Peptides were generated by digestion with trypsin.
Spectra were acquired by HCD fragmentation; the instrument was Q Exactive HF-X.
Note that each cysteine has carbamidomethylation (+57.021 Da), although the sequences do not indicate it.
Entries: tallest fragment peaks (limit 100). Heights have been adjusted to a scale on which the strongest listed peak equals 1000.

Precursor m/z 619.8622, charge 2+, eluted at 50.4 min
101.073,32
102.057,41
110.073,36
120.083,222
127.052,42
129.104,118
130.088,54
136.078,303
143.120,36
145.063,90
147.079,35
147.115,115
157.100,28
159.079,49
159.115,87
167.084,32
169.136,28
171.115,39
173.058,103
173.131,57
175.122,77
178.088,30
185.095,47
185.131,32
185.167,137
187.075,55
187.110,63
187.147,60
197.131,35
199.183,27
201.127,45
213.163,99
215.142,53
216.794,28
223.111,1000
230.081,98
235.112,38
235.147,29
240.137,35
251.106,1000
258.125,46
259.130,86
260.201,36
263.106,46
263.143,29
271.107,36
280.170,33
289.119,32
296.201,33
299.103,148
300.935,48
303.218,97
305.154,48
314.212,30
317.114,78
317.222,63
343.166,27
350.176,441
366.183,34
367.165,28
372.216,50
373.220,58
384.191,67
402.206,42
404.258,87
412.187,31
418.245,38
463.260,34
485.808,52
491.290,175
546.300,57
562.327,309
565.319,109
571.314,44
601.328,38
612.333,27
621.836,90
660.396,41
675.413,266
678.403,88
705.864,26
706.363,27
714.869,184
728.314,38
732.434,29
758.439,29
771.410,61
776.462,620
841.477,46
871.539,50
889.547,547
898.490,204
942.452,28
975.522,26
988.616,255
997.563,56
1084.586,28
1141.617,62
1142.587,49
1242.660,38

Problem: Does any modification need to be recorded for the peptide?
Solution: No, none to report.

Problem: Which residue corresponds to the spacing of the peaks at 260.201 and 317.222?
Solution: The gap comes to 57.021. The residue that fits is glycine (G), residue mass 57.021.

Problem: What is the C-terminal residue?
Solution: Lysine [K].

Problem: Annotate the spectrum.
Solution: y1 = 147.115, y2 = 260.201, y3 = 317.222, y4 = 404.258, y5 = 491.290, y6 = 562.327, y7 = 675.413, y8 = 776.462, y9 = 889.547, y10 = 988.616, b2 = 251.106, b3 = 350.176, b4 = 463.260, y1-H2O = 129.104, y1-NH3 = 130.088, y9-H2O = 871.539, y10-H2O(2+) = 485.808, b5-H2O = 546.300, a2 = 223.111, int(SG-H2O) = 127.052, int(GL-CO) = 143.120, int(SG) = 145.063, int(AS) = 159.079, int(GL) = 171.115, int(IA) = 185.131, int(VL-CO) = 185.167, int(LT-CO) = 187.147, int(LT-H2O) = 197.131, int(VL) = 213.163, int(LT) = 215.142, int(YV-CO) = 235.147, int(YV) = 263.143, int(VLT-H2O) = 296.201, int(VLT) = 314.212, imm. Y = 136.078

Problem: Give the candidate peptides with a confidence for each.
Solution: SYVLTIASSGLK, 99%

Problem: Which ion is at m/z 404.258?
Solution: Identity of m/z 404.258: y4 - the last 4 residues (SGLK), charge 1+.

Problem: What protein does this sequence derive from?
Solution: Cyclic di-AMP binding protein CbpA (cbpA, A0A2R7ZVN0, Carnobacterium divergens), residues 132 to 143 (not unique: other genes encoding it, 1).

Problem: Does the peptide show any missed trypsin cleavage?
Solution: The peptide contains none.

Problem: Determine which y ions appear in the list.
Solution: y1, y2, y3, y4, y5, y6, y7, y8, y9 and y10.